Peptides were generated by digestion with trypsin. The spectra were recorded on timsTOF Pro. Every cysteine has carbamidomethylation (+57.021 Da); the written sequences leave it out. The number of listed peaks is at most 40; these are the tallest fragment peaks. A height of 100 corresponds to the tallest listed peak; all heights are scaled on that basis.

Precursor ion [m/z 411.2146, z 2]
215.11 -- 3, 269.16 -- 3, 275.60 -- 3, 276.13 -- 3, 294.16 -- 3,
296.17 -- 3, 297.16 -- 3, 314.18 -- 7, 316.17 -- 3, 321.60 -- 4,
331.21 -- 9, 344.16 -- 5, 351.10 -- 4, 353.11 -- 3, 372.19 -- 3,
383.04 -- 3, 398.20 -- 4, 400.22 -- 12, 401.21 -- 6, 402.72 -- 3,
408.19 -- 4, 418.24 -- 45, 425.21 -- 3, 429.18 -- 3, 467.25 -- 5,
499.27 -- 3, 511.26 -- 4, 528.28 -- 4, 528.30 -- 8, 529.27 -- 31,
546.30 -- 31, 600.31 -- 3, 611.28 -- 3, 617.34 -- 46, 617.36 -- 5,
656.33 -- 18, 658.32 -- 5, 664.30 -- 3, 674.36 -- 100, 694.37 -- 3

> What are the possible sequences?
FGAQSVGR (firm, 99%)

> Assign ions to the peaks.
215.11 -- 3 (y2-NH3), 269.16 -- 3 (?), 275.60 -- 3 (?), 276.13 -- 3 (b3), 294.16 -- 3 (?),
296.17 -- 3 (?), 297.16 -- 3 (?), 314.18 -- 7 (y3-NH3), 316.17 -- 3 (?), 321.60 -- 4 (?),
331.21 -- 9 (y3), 344.16 -- 5 (internal-GAQS), 351.10 -- 4 (?), 353.11 -- 3 (?), 372.19 -- 3 (internal-QSVG),
383.04 -- 3 (?), 398.20 -- 4 (?), 400.22 -- 12 (y4-H2O), 401.21 -- 6 (y4-NH3), 402.72 -- 3 (?),
408.19 -- 4 (?), 418.24 -- 45 (y4), 425.21 -- 3 (?), 429.18 -- 3 (?), 467.25 -- 5 (?),
499.27 -- 3 (?), 511.26 -- 4 (?), 528.28 -- 4 (y5-H2O), 528.30 -- 8 (?), 529.27 -- 31 (y5-NH3),
546.30 -- 31 (y5), 600.31 -- 3 (y6-NH3), 611.28 -- 3 (?), 617.34 -- 46 (y6), 617.36 -- 5 (?),
656.33 -- 18 (y7-H2O), 658.32 -- 5 (?), 664.30 -- 3 (?), 674.36 -- 100 (y7), 694.37 -- 3 (?)

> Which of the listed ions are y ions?
y3, y4, y5, y6 and y7.

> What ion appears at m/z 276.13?
m/z 276.13, ion b3, the first 3 residues (FGA), charge 1+.